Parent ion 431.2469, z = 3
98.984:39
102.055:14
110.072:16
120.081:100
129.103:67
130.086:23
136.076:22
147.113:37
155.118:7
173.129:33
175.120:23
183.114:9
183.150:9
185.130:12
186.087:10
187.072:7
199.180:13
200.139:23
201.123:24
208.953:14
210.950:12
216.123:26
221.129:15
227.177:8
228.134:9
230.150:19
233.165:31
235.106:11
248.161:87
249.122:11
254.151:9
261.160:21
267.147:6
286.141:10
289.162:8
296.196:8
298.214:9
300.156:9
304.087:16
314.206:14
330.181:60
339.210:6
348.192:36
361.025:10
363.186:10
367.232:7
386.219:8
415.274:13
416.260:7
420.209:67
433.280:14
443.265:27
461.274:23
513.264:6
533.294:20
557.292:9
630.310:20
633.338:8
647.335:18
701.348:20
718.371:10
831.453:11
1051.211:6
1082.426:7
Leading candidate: IFSLLANIGDTK, 0.99
Mods: none | Calculated mass: 1290.7184 Da | Share of listed intensity explained: 73% | Bonds covered: 10 of 11 | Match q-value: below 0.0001 | Measured neutral mass: 1290.719 Da | Residues whose order the peaks leave open: I1-F2
Matched peaks:
imm(F)	120.081
y2	248.161
y4	420.209
y1-H2O	129.103
b3-H2O	330.181
y1	147.113
b3	348.192
int(SL-CO)	173.129
a2	233.165
b4-H2O	443.265
int(SL)	201.123
y1-NH3	130.086
int(NI-CO)	200.139
b4	461.274
b2	261.160
y7-NH3	701.348
y6-NH3	630.310
y5	533.294
y2-H2O	230.150
y6	647.335
int(SLL)	314.206
a4	433.280
int(LL-CO)	199.180
int(LA)	185.130
y8	831.453
int(FS)	235.106
int(IGD)	286.141
y3	363.186
y7	718.371
int(AN)	186.087
int(SL-H2O)	183.114
int(NI)	228.134
int(LLA)	298.214
int(LL)	227.177
int(SLL-H2O)	296.196
y5^2	267.147

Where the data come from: The sample material stems from Maribacter sp. MAR_2009_72. Recorded for this sample: strain: MAR_2009_72 (DSM 29384); material: cells; medium: HaHa_100V with 0.3 g/L casamino acids; treatment: galactose; dose: 2 g/L; time: harvest at OD600 0.25. Protein cleavage by trypsin. Spectra were recorded on Q Exactive HF using HCD fragmentation.